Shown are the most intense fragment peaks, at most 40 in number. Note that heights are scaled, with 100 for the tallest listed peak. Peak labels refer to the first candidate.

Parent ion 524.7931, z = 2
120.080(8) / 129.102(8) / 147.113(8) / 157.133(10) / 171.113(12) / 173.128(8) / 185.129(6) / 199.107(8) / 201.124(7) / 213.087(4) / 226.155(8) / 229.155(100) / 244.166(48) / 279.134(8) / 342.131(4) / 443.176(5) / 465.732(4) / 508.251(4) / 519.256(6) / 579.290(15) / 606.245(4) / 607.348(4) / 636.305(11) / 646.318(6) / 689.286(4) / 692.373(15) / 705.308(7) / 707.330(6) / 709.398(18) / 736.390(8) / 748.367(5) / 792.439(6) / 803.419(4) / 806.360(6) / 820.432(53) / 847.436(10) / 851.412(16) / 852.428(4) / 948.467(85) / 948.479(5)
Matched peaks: 229.155 is y2 +PL, 185.129 is b2 +LA, 579.290 is b6, 692.373 is b7 +L, 820.432 is b8 +Q, 847.436 is y8-NH3, 157.133 is a2, 792.439 is a8, 508.251 is internal HELQ
Best match: LAAGHELQPL
ID confidence: 0.99
Competing matches: n/a
Mods: none; Theoretical neutral mass: 1047.5713 Da; Precursor error: +0.3 ppm; Bonds covered: 4 of 9; Source protein: Gap junction alpha-1 protein (GJA1, P17302); Position in protein: 347-356; Order not fixed by the main ion series: L1-A2, A3-E6, P9-L10

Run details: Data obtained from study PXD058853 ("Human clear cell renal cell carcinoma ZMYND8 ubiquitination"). Sample species: Homo sapiens. The sample: strain: HEK293T; material: cell lysate immunoprecipitate; genotype: overexpression of tagged ZMYND8, ubiquitin and SPOP. The proteins underwent trypsin digestion. Which instrument? LTQ Orbitrap Elite. Fragment peaks have been charge-reduced to 1+ wherever their charge could be determined.